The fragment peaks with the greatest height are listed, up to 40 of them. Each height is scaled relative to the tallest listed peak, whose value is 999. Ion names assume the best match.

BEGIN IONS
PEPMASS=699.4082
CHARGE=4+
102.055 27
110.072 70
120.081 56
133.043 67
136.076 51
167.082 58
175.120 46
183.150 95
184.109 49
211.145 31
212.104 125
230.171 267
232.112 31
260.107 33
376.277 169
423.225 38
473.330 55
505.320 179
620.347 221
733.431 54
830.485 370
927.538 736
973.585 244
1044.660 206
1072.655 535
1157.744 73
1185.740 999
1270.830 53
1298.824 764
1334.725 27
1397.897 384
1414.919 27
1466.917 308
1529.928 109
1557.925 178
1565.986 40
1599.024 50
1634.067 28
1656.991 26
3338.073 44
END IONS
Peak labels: 376.28 y1 +K[TMT6plex], 505.32 y2 +E, 620.35 y3 +D, 733.43 y4 +I, 830.49 y5 +P, 927.54 y6 +P, 973.59 b5, 1072.66 b6 +V, 1185.74 b7 +L, 1298.82 b8 +I, 1397.90 b9 +V, 1557.93 b10 +C[Carbamidomethyl], 1656.99 b11 +V, 1044.66 a6, 1157.74 a7, 1270.83 a8, 1529.93 a10, 183.15 int. PI-CO, 184.11 int. PN-CO, 211.15 int. PI, 212.10 int. PN, 232.11 int. VC[Carbamidomethyl]-CO, 260.11 int. VC[Carbamidomethyl], 423.23 int. PPID, 102.06 imm(E), 133.04 imm(C(cam)), 230.17 whole tag
ID: [TMT6plex]-TGK[TMT6plex]NNVLIVC[Carbamidomethyl]VPNPPIDEK[TMT6plex]
Confidence: firm
PTMs: a TMT 6/10/11-plex tag on the N-terminus, a TMT 6/10/11-plex tag on K3, carbamidomethylation on C10 and a TMT 6/10/11-plex tag on K19
Elemental formula: C116[13C]12H215N28[15N]3O35S
Monoisotopic mass: 2793.6031 Da
Precursor error: +0.2 ppm
Bond coverage: 13 of 18
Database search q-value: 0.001
Source protein: Nuclear pore complex protein Nup50 (NUP50, Q9UKX7)
Measured neutral mass: 2793.604 Da
Order not shown by the fragments: T1-N5, P12-N13

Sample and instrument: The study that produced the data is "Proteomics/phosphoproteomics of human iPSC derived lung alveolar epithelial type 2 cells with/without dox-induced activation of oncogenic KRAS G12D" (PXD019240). Sample: Homo sapiens. The sample: strain: iPSC line with NKX2-1 GFP and SFTPC tdTomato reporters; material: iPSC-derived alveolar epithelial type 2 cells; genotype: doxycycline-inducible KRAS G12D in AAVS1; extract: whole proteome; tmt mix: doxycycline vs vehicle. Protease used: trypsin. MS/MS acquired on Q Exactive HF-X. Note that fragments of known charge are reported as if singly charged.